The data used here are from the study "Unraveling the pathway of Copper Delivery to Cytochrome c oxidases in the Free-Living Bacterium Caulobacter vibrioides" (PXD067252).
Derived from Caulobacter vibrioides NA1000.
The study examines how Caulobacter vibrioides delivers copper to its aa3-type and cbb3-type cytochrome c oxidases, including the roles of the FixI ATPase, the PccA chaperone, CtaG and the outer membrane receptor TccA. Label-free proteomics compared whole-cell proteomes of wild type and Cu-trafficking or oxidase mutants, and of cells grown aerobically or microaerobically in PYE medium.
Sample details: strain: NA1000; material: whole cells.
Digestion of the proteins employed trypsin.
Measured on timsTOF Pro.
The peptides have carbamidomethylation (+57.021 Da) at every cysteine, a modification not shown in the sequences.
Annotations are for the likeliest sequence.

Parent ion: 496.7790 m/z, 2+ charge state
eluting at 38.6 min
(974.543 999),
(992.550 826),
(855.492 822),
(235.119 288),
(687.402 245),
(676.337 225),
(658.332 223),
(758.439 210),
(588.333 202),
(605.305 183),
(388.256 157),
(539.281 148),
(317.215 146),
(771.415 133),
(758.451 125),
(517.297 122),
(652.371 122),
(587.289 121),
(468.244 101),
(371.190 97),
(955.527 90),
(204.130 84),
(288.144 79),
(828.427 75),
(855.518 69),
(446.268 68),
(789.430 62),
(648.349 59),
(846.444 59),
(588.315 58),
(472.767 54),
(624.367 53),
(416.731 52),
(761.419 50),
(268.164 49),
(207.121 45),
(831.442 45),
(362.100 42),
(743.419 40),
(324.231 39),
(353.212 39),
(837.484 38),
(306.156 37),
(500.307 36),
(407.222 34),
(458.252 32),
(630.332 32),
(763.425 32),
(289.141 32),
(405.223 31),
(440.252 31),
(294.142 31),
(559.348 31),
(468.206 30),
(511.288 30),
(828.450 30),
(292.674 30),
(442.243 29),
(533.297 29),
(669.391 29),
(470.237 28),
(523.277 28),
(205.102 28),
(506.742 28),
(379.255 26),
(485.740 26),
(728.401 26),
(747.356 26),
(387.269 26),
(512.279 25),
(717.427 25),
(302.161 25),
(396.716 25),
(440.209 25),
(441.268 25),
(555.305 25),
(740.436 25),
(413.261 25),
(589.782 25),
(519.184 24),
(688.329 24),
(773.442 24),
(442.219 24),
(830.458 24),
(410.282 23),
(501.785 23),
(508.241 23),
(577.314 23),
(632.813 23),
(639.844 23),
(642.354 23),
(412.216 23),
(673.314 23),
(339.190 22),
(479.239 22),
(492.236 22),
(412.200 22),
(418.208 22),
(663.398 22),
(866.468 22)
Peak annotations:
y2 +GK 204.13
y3 +L 317.22
y4 +A 388.26
y5 +E 517.30
y6 +A 588.33
y7 +V 687.40
y8 +A 758.44
y9 +P 855.49
b2 +HP 235.12
b3 +A 306.16
b4 +V 405.22
b6 +AE 605.31
b7 +A 676.34
b8 +L 789.43
b9 +G 846.44
y7-H2O 669.39
y8-H2O 740.44
y9-H2O 837.48
b3-H2O 288.14
b5-H2O 458.25
b6-H2O 587.29
b7-H2O 658.33
b8-H2O 771.42
b9-H2O 828.43
a2 207.12
a7 648.35
p 992.55
internal PAV 268.16
internal AVAE 371.19
internal PAVAE 468.24
internal PAVAEA 539.28
ID: HPAVAEALGK
Certainty: 99%
Monoisotopic mass: 991.5451 Da; Intensity explained: 60%; Bonds covered: 9 of 9; Protein match: Alanine dehydrogenase (CCNA_03689, A0A0H3CC84); Species: Caulobacter vibrioides; Neutral mass: 991.543 Da